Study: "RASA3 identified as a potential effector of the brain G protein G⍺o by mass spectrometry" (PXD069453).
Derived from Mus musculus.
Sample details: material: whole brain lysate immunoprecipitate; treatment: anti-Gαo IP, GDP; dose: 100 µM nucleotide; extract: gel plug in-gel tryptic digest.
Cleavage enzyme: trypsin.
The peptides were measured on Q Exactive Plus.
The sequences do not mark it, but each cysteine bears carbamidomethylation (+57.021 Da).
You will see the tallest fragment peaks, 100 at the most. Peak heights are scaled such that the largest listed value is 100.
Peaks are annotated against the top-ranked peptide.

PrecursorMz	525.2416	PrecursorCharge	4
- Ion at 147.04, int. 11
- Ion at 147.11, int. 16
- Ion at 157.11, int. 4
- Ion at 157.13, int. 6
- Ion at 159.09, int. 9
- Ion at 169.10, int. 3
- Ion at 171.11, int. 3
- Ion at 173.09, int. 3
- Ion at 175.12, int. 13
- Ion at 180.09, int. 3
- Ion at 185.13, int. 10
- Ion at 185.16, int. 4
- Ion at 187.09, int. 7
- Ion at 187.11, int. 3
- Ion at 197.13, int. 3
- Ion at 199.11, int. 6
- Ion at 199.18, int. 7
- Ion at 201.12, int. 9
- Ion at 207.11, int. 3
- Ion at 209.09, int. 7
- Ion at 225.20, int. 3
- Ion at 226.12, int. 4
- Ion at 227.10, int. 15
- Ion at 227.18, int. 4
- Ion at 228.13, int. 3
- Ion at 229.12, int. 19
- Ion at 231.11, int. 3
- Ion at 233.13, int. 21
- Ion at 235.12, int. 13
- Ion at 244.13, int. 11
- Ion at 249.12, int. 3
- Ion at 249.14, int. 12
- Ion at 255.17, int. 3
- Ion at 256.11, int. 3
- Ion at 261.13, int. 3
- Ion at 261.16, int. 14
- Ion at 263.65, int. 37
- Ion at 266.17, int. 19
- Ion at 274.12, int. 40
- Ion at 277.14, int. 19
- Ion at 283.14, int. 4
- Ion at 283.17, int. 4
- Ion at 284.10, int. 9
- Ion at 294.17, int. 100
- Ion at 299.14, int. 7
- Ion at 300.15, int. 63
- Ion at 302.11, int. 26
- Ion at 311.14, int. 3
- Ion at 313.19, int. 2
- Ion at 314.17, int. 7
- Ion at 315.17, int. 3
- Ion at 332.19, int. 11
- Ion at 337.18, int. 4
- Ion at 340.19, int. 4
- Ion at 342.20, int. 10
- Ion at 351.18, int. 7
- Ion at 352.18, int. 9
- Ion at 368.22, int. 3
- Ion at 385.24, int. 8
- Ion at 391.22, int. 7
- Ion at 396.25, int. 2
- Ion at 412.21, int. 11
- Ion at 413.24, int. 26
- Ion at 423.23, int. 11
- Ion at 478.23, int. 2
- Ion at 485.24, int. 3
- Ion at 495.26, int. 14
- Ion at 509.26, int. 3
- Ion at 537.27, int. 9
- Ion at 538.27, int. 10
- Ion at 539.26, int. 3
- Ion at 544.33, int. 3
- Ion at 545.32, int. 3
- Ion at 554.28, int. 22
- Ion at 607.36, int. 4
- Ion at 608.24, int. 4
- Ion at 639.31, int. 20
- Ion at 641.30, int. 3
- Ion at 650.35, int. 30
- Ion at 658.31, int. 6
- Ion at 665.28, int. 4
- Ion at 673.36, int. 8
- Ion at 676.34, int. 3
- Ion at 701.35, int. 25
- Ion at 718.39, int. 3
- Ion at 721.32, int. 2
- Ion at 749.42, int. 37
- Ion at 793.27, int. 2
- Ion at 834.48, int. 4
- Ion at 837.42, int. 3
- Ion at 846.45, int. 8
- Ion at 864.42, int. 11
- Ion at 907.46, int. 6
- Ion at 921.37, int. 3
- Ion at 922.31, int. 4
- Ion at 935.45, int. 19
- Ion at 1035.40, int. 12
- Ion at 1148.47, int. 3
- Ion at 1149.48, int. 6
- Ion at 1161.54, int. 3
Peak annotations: none
Suggested sequence: unassigned